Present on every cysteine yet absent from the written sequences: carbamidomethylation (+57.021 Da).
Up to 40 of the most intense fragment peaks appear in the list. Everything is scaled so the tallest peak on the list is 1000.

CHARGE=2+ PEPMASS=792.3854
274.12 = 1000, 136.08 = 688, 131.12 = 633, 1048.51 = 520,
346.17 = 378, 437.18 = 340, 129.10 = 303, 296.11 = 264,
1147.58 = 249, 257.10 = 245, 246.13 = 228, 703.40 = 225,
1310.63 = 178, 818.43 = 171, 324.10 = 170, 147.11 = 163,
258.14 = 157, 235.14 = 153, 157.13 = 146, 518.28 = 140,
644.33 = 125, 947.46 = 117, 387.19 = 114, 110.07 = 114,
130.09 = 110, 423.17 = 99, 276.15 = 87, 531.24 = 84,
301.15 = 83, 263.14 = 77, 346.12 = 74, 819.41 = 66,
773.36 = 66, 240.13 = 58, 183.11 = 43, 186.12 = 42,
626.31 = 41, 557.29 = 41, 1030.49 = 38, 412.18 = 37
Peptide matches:
1. LCYVTEDGKIEEK | 0.99
Modifications: only the fixed ones | Formula: C68H110N16O25S | Calculated mass: 1582.7549 Da | Precursor mass error: +0.9 ppm | Precursor neutral mass: 1582.756 Da | Residues whose order the peaks leave open: L1-C2, G8-K9, I10-E11
Marked peaks:
b2: 274.12
imm(Y): 136.08
y9: 1048.51
b3: 437.18
y1-18: 129.10
int. CY-28: 296.11
y10: 1147.58
a2: 246.13
y6: 703.40
y11: 1310.63
y7: 818.43
int. CY: 324.10
y1: 147.11
y2-18: 258.14
int. YV-28: 235.14
y4: 518.28
y8: 947.46
y3-18: 387.19
y1-17: 130.09
int. CYV: 423.17
y2: 276.15
int. DGK: 301.15
int. YV: 263.14
int. TED: 346.12
int. GK: 186.12

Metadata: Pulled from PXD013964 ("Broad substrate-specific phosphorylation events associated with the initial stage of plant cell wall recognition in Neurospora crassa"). This one is from Neurospora crassa. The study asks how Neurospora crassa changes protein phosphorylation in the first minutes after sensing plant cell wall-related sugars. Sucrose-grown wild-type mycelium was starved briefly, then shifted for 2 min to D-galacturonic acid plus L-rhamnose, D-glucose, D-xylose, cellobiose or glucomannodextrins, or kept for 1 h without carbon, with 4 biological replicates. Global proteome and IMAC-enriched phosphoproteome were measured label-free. The sample: strain: FGSC 2489; genotype: wild type; medium: Vogel's salts, pre-grown on 2% sucrose; treatment: glucomannodextrins; dose: 2 mM; time: 2 minute. The digest was prepared with trypsin. Instrument = Q Exactive.